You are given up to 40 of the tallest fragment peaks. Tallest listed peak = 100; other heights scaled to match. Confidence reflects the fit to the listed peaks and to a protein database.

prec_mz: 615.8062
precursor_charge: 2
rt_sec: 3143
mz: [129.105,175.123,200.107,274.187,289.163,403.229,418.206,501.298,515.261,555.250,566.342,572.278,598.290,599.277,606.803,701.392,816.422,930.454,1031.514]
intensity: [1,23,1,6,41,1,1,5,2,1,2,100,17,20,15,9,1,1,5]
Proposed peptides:
1. QATNDGQLEVR (high)
Modifications: none | Calculated monoisotopic mass: 1229.6000 Da | Precursor error: -1.8 ppm | Explained intensity: 15% | Cleavages seen: 6 of 10 | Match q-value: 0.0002 | Order not fixed by the main ion series: Q1-A2, G6-L8, V10-R11
Marked peaks:
ion	m/z
b2	200.107
y2	274.187
y3	403.229
precursor-H2O++	606.803
y6	701.392
y7	816.422
y8	930.454
y9	1031.514

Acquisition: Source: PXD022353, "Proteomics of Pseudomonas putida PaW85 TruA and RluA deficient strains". Organism: Pseudomonas putida KT2440. The sample: strain: PaW85 (KT2440 isogenic); material: whole cells; genotype: wild type; medium: M9 glucose + casamino acids; time: mid-log phase. Protein digestion was performed with trypsin. Instrument used: LTQ Orbitrap XL.